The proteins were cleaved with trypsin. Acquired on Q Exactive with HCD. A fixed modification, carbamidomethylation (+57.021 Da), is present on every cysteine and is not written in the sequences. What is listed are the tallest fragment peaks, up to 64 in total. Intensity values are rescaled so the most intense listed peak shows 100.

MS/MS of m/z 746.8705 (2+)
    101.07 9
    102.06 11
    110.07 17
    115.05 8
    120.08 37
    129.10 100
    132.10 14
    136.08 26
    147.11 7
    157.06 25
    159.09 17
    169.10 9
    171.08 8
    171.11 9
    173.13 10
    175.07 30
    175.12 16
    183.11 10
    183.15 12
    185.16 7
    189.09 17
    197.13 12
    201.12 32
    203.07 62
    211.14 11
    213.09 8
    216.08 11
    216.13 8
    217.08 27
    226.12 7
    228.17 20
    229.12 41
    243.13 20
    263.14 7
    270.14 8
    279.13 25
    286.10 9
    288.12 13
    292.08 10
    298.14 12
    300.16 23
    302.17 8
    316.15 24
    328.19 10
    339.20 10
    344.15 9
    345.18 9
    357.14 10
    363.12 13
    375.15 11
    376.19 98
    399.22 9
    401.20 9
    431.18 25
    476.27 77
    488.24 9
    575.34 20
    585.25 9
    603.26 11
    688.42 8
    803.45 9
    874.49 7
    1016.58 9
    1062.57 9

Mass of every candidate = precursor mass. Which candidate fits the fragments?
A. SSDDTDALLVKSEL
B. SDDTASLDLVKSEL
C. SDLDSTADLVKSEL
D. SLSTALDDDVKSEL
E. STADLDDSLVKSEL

The answer is C, SDLDSTADLVKSEL. b and y ions matched: 5 for A, 6 for B, 10 for C, 4 for D and 8 for E.

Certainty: 99%
Ion assignments:
imm(E)	102.06
y1	132.10
a2	175.07
b2	203.07
y2-H2O	243.13
int. TAD	288.12
b3-H2O	298.14
int. ADL	300.16
b3	316.15
int. DLV	328.19
int. DLD	344.15
int. KSE	345.18
int. DSTA	375.15
int. ADLV	399.22
int. TADL	401.20
b4	431.18
y4	476.27
y5	575.34
y6	688.42
y7	803.45
y8	874.49
y10	1062.57